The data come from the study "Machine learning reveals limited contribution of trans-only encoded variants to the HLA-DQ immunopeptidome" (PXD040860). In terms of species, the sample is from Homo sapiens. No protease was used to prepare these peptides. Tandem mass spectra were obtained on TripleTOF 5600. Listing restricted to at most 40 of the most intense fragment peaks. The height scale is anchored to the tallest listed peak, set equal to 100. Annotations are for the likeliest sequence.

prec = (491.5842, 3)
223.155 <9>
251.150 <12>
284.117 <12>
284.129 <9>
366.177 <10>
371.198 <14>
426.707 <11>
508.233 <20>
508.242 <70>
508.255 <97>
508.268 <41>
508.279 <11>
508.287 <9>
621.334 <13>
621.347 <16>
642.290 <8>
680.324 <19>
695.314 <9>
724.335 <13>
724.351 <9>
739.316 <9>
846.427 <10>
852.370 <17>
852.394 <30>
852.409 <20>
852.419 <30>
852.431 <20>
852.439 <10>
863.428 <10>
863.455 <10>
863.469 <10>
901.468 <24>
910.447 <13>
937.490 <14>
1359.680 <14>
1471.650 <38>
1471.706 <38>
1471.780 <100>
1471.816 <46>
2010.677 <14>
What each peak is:
y4	508.255
y5 +I	621.334
y7 +NQ	863.428
y11	1359.680
y11++	680.324
b6	724.351
b7 +Q	852.409
b7++	426.707
y7-NH3	846.427
int. DIH	366.177
Rank 1: IDIHMNQIGFER
Chance of being right: 90%
Also possible: none in contention
PTMs: none
Molecular formula: C64H101N19O19S
Monoisotopic mass: 1471.7242 Da
Precursor error: +4.5 ppm
Bonds covered: 5 of 11
Taxon: Homo sapiens
Neutral mass: 1471.731 Da